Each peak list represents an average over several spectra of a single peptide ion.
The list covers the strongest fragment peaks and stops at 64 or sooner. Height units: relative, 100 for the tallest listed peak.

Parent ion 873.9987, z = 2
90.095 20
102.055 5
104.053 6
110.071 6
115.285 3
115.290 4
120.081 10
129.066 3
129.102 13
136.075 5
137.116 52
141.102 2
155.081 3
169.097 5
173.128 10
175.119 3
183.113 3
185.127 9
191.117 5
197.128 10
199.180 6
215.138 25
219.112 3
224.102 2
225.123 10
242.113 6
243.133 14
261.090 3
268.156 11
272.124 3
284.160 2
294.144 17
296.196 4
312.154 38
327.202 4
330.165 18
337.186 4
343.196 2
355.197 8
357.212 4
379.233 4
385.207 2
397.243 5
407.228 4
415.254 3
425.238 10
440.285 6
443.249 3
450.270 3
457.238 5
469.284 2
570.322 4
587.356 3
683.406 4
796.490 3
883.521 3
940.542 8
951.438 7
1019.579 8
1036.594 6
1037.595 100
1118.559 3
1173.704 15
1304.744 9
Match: EISLMK(+8.01)PGSLLINASR(+10.01) 99%
Mods: a heavy SILAC label on K6 and a heavy SILAC label on R16; Chemical formula: C63[13C]12H133N15[15N]6O23S; Share of listed intensity explained: 58%; Source protein: D-3-phosphoglycerate dehydrogenase (serA, P0A9T0); Location: 225-240; Order not fixed by the main ion series: E1-I2, A14-S15
Explained peaks: 185.127 y1 +R(+10.01) | 343.196 y3 +AS | 457.238 y4 +N | 570.322 y5 +I | 683.406 y6 +L | 796.490 y7 +L | 883.521 y8 +S | 940.542 y9 +G | 1037.595 y10 +P | 1173.704 y11 +K(+8.01) | 587.356 y11²⁺ | 1304.744 y12 +M | 243.133 b2 +EI | 330.165 b3 +S | 443.249 b4 +L | 1019.579 y10-H2O | 225.123 b2-H2O | 312.154 b3-H2O | 425.238 b4-H2O | 102.055 a1 | 215.138 a2 | 415.254 a4 | 155.081 int PG | 224.102 int PGS-H2O | 242.113 int PGS | 268.156 int MK(+8.01) | 355.197 int PGSL | 104.053 immonium M

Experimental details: Sample origin: Escherichia coli. Acquired with HCD fragmentation.